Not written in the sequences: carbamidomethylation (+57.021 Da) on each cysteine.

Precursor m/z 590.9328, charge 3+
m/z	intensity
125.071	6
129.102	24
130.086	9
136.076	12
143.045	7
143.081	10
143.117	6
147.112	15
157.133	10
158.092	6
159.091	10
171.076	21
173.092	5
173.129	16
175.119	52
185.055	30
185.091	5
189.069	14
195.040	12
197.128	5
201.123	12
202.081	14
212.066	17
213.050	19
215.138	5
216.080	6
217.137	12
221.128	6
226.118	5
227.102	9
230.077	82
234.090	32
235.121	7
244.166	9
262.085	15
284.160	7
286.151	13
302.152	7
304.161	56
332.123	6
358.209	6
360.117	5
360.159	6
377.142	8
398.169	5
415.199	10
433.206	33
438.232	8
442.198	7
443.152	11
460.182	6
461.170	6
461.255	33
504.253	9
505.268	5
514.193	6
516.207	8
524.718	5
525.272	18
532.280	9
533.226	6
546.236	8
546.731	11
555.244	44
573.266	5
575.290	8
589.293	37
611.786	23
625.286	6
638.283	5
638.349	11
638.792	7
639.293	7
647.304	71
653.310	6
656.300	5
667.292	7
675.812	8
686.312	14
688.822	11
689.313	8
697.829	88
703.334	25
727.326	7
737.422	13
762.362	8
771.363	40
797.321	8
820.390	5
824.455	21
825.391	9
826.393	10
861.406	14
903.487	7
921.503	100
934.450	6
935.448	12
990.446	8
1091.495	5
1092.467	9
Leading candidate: DNFTAIPEGTNGVEER with a sodium ion in place of a proton (+21.982 Da); the site is not settled
How sure: 90%
Organism: Mus musculus
Measured neutral mass: 1769.777 Da
Interpreted peaks:
158.092 y1-NH3+
173.092 int(TA)
175.119 y1+
202.081 a2+
212.066 b2-H2O+
213.050 b2-NH3+
230.077 b2+
286.151 y2-H2O+
304.161 y2+
360.117 b3-NH3+
377.142 b3+
433.206 y3+
460.182 b4-H2O+
461.170 b4-NH3+
546.236 y10-H2O++
546.731 y10-NH3++
555.244 y10++
589.293 y5+
611.786 y11++
638.792 y12-NH3++
639.293 y12-NH3++ isotope
647.304 y12++
686.312 y6-NH3+
688.822 y13-H2O++
689.313 y13-NH3++
697.829 y13++
703.334 y6+
762.362 y14-H2O++
771.363 y14++
861.406 y8+

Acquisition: The sample was taken from Mus musculus. Conditions of this sample: material: whole brain; genotype: microglia-specific Grb2 knockout (Cx3cr1-Cre Grb2 fl/fl); health: hydrocephalus. Enzyme: trypsin. Instrument used: Q Exactive Plus. Fragmentation used: HCD.